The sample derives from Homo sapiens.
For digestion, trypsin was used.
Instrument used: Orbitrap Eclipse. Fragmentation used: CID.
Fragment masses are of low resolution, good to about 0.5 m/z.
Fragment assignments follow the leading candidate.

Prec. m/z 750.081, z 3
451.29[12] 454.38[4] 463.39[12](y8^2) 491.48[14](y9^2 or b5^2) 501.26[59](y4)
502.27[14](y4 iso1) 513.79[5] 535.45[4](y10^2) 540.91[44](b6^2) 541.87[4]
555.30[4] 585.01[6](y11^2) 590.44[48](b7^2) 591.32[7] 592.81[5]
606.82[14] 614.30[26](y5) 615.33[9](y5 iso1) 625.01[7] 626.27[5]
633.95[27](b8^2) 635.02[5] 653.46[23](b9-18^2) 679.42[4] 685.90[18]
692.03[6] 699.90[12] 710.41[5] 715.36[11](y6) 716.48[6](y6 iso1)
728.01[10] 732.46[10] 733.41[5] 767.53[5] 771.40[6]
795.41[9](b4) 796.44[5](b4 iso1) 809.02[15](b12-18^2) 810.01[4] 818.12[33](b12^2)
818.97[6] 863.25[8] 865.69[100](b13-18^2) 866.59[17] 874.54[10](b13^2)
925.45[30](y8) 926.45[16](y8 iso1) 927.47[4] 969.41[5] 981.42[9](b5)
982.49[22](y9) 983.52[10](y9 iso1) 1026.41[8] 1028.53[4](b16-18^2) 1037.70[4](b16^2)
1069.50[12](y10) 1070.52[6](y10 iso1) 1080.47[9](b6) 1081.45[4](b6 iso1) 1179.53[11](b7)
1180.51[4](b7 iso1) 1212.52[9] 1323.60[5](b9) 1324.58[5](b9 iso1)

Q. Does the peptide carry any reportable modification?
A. Yes. Modification(s): a TMTpro tag on the N-terminus.

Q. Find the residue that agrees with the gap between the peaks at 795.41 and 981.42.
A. The step is 186.01; tryptophan (W) has residue mass 186.08 and matches it.

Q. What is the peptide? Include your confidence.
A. (+304.21)-FEDVWVVSGPLTLPQTR [almost certain]

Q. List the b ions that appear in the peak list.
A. b4, b5, b6, b7, b8, b9, b12, b13 and b16.

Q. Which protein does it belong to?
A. Nuclease EXOG, mitochondrial (EXOG, Q9Y2C4), residues 189 to 205.

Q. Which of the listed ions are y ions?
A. y4, y5, y6, y8, y9, y10 and y11.